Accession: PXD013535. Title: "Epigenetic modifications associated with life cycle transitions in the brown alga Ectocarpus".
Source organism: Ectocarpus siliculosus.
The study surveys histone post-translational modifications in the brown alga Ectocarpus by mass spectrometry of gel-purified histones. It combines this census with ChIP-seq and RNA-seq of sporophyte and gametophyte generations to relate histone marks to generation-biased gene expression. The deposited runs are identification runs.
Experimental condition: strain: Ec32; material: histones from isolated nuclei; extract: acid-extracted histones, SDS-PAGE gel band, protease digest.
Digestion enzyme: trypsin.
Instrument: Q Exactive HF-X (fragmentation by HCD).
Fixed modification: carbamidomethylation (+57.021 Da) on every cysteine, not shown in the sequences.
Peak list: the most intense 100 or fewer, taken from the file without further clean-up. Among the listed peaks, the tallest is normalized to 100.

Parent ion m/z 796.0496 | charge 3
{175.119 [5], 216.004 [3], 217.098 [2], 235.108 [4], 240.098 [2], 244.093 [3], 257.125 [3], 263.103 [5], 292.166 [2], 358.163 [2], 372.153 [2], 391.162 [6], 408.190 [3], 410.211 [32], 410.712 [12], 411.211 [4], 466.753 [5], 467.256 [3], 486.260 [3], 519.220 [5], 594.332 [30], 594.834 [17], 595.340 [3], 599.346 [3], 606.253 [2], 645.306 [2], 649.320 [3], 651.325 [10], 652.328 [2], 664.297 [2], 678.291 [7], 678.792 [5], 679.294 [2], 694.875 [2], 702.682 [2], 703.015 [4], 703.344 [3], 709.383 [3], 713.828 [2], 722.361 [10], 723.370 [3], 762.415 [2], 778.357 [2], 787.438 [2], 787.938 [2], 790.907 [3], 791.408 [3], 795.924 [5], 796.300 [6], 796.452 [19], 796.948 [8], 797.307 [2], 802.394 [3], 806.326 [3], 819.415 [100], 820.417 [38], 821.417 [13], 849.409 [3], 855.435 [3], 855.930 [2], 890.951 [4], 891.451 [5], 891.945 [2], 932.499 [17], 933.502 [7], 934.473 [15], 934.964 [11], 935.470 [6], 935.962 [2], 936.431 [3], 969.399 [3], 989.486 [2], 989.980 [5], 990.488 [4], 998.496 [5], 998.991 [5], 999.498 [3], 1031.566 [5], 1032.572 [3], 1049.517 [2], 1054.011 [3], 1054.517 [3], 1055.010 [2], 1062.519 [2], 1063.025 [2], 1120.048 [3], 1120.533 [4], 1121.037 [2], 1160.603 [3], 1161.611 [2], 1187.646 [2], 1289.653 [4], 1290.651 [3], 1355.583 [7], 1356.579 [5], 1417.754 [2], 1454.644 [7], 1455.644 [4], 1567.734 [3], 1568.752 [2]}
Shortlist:
  FDQQSAEYKEEVLPASCTKR | 99%
Monoisotopic mass: 2385.1271 Da
Mass error: -0.0 ppm
Cleavages seen: 16 of 19
Neutral mass: 2385.127 Da
Order taken from the database: S16-K19
Peaks accounted for:
- y1, 175.119
- a2, 235.108
- DQ internal, 244.093
- QQ internal, 257.125
- b2, 263.103
- YK internal, 292.166
- EEV internal, 358.163
- DQQ internal, 372.153
- b3, 391.162
- y7(2+), 410.211
- y7(2+) 13C, 410.712
- y7(2+) 13C2, 411.211
- y8(2+), 466.753
- y8(2+) 13C, 467.256
- KEEV internal, 486.260
- b4, 519.220
- b5, 606.253
- PASCTK internal, 645.306
- y5, 651.325
- y5 13C, 652.328
- b11(2+), 678.291
- b11(2+) 13C, 678.792
- b11(2+) 13C2, 679.294
- y12(2+), 709.383
- y6, 722.361
- y6 13C, 723.370
- y13(2+), 790.907
- y13(2+) 13C, 791.408
- y7-NH3, 802.394
- b7, 806.326
- y7, 819.415
- y7 13C, 820.417
- y7 13C2, 821.417
- y14(2+), 855.435
- y14(2+) 13C, 855.930
- y15(2+), 890.951
- y15(2+) 13C, 891.451
- y15(2+) 13C2, 891.945
- y8, 932.499
- y8 13C, 933.502
- y16(2+), 934.473
- b8, 969.399
- y17-H2O(2+), 989.486
- y17-NH3(2+), 989.980
- y17-NH3(2+) 13C, 990.488
- y17(2+), 998.496
- y17(2+) 13C, 998.991
- y17(2+) 13C2, 999.498
- y9, 1031.566
- y9 13C, 1032.572
- y18-NH3(2+), 1054.011
- y18-NH3(2+) 13C, 1054.517
- y18-NH3(2+) 13C2, 1055.010
- y18(2+), 1062.519
- y18(2+) 13C, 1063.025
- y19(2+), 1120.048
- y10, 1160.603
- y10 13C, 1161.611
- y11, 1289.653
- y11 13C, 1290.651
- b11, 1355.583
- b11 13C, 1356.579
- y12, 1417.754
- b12, 1454.644
- b12 13C, 1455.644
- b13, 1567.734